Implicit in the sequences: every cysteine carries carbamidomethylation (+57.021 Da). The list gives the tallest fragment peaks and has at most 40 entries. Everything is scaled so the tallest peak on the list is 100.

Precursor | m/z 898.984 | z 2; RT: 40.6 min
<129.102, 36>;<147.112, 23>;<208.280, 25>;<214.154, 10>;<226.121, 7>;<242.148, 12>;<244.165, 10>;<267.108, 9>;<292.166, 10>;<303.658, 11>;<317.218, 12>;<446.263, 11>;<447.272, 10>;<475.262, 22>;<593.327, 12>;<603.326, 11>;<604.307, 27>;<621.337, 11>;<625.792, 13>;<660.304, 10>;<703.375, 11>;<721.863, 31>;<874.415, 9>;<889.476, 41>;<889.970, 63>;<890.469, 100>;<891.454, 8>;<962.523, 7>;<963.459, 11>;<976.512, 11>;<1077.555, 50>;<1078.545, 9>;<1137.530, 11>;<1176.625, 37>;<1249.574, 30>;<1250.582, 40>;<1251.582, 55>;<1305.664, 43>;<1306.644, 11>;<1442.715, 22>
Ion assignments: 147.112 (y1 +K), 317.218 (y3 +GL), 446.263 (y4 +E), 593.327 (y5 +F), 889.476 (y8 +PQA), 976.512 (y9 +S), 1077.555 (y10 +T), 1176.625 (y11 +V), 1305.664 (y12 +E), 1442.715 (y13 +H), 721.863 (y13^2), 242.148 (b2 +QL), 621.337 (b5 +LHE), 129.102 (y1-H2O), 475.262 (b4-NH3), 603.326 (b5-H2O), 604.307 (b5-NH3), 703.375 (b6-NH3), 891.454 (b8-NH3), 214.154 (a2), 889.970 (precursor-H2O^2), 890.469 (precursor-NH3^2), 267.108 (int. HE)
Possible sequences:
  QLLHEVTSPQAFEGLK (confident, 99%)
Mods: none; Calculated monoisotopic mass: 1795.9468 Da; Backbone bonds with an ion: 11 of 15; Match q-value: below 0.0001; Observed mass: 1795.953 Da

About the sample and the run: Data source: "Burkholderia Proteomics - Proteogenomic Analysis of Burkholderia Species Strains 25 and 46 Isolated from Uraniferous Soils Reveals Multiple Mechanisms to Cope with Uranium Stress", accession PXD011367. Taxon: Burkholderia sp. H5.7(2011). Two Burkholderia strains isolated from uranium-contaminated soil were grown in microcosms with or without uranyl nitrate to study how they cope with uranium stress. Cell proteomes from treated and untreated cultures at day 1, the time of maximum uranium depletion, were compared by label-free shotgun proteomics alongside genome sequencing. enzyme=trypsin. Mass spectrometer: Q Exactive.